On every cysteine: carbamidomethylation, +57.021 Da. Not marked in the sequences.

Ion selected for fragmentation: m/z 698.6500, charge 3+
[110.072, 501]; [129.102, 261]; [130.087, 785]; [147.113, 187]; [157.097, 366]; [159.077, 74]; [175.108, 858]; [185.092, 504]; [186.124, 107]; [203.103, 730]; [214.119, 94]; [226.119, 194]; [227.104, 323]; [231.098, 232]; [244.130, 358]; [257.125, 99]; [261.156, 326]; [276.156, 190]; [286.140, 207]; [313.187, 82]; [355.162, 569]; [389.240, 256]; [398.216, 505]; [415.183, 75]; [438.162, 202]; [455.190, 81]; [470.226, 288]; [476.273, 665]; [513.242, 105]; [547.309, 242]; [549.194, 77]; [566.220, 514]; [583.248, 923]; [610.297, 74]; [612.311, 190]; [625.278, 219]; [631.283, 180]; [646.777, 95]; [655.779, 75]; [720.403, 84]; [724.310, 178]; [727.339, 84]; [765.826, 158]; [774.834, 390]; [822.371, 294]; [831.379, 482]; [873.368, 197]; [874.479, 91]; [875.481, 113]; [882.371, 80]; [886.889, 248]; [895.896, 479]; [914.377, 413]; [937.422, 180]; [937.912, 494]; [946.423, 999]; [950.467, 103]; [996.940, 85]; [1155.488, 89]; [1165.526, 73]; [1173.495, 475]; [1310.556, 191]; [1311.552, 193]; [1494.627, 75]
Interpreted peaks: 147.113 = y1 | 261.156 = y2 | 398.216 = y3 | 513.242 = y4 | 257.125 = y4++ | 612.311 = y5 | 727.339 = y6 | 1173.495 = y10 | 1310.556 = y11 | 655.779 = y11++ | 724.310 = y12++ | 774.834 = y13++ | 831.379 = y14++ | 895.896 = y15++ | 946.423 = y16++ | 631.283 = y16+++ | 996.940 = y17++ | 203.103 = b2 | 129.102 = y1-H2O | 130.087 = y1-NH3 | 244.130 = y2-NH3 | 1155.488 = y10-H2O | 646.777 = y11-H2O++ | 765.826 = y13-H2O++ | 822.371 = y14-H2O++ | 886.889 = y15-H2O++ | 937.422 = y16-H2O++ | 937.912 = y16-NH3++ | 185.092 = b2-H2O | 286.140 = b3-H2O | 415.183 = b4-H2O | 175.108 = a2 | 276.156 = a3 | 159.077 = int. GT | 231.098 = int. TE | 110.072 = imm. H | 1311.552 = y11 isotope
Rank 1: TTTEITHHGTCQDVN[+0.9840]HNK, probability 99%
Mods: deamidation on N15
Elemental formula: C84H132N28O33S
Calculated monoisotopic mass: 2092.9232 Da
Mass error: +2.4 ppm
Cleavages seen: 14 of 17
Protein: Desmoplakin (DSP, P15924)
Protein positions: 636-653
Precursor neutral mass: 2092.928 Da

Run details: Sample: Homo sapiens. Sample conditions: material: stimulated saliva; extract: LysC and trypsin digest; method: nano-LC C18 reversed phase, Q Exactive HF, top12 DDA HCD. The fragmentation method was HCD.